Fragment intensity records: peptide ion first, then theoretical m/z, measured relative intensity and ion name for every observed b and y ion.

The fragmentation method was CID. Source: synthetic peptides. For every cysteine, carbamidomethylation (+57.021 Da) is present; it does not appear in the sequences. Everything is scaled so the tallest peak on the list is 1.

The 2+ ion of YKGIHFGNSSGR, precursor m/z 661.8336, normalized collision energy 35
292.1656/0.12 = b2
319.1725/0.02 = y3
349.1870/0.04 = b3
406.2045/0.03 = y4
431.2017/0.16 = y8++
462.2711/0.11 = b4
487.7438/0.01 = y9++
516.2545/0.44 = y10++
520.2474/0.06 = y5
577.2689/0.45 = y6
580.3020/0.19 = y11++
599.3300/0.26 = b5
724.3373/0.63 = y7
746.3984/0.22 = b6
803.4199/0.03 = b7
861.3962/1.00 = y8
917.4628/0.02 = b8
974.4802/0.10 = y9
1004.4948/0.02 = b9
1031.5017/0.53 = y10
1148.5483/0.02 = b11

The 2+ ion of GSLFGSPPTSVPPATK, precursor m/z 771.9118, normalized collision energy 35
405.2133/0.02 = b4
416.2504/0.03 = y4
497.7820/0.06 = y10++
513.3031/1.00 = y5
549.2667/0.09 = b6
612.3715/0.04 = y6
643.3430/0.05 = y13++
699.4036/0.04 = y7
743.3723/0.02 = b8
844.4199/0.02 = b9
897.5040/0.04 = y9
931.4520/0.02 = b10
994.5568/0.58 = y10
1030.5204/0.67 = b11
1081.5887/0.06 = y11
1127.5731/0.02 = b12
1138.6102/0.11 = y12
1295.6631/0.02 = b14
1396.7107/0.01 = b15

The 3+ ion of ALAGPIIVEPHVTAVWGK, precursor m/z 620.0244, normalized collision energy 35
185.1284/0.03 = b2
256.1656/0.03 = b3
313.1870/0.04 = b4
497.7771/0.07 = y9++
523.3239/0.01 = b6
562.2984/0.03 = y10++
599.3531/0.02 = b12++
611.8326/0.08 = y11++
636.4079/0.02 = b7
668.3746/0.07 = y12++
724.9166/0.01 = y13++
735.4763/0.03 = b8
773.4431/0.28 = y14++
801.9537/0.30 = y15++
837.4723/1.00 = y16++
864.5189/0.03 = b9
994.5469/0.01 = y9

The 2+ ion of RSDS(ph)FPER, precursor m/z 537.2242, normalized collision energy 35
175.1190/0.59 = y1
244.1404/0.15 = b2
263.5865/0.04 = b4++
274.6450/0.02 = y4++
304.1616/0.07 = y2
337.1207/0.03 = b5++
358.1442/0.06 = y5++
359.1674/0.12 = b3
385.6471/0.21 = b6++
401.2143/1.00 = y3
415.6577/0.08 = y6++
450.1684/0.09 = b7++
459.1737/0.24 = y7++
526.1657/0.23 = b4
548.2827/0.32 = y4
673.2341/0.23 = b5
715.2811/0.08 = y5
770.2869/0.04 = b6
830.3080/0.06 = y6
899.3295/0.39 = b7
917.3400/0.08 = y7

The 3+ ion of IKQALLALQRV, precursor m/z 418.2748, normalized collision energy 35
185.6261/0.02 = b3++
201.6266/0.02 = y3++
242.1863/0.05 = b2
258.1686/0.32 = y4++
274.1874/0.12 = y2
277.6867/0.13 = b5++
293.6872/0.53 = y5++
334.2287/0.41 = b6++
350.2292/0.35 = y6++
369.7473/0.51 = b7++
370.2449/0.34 = b3
402.2459/1.00 = y3
406.7713/0.11 = y7++
426.2893/0.18 = b8++
441.2820/0.14 = b4
442.2898/0.05 = y8++
490.3186/0.15 = b9++
506.3191/0.15 = y9++
515.3300/0.95 = y4
554.3661/0.36 = b5
568.3691/0.32 = b10++
570.3666/0.11 = y10++
586.3671/0.70 = y5
667.4501/0.32 = b6
699.4512/0.10 = y6
738.4872/0.30 = b7
851.5713/0.02 = b8

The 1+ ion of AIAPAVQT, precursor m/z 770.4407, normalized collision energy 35
248.1241/0.02 = y2
424.2554/0.02 = b5
515.2824/1.00 = y5
523.3239/0.49 = b6
586.3195/0.30 = y6
651.3824/0.34 = b7
699.4036/0.01 = y7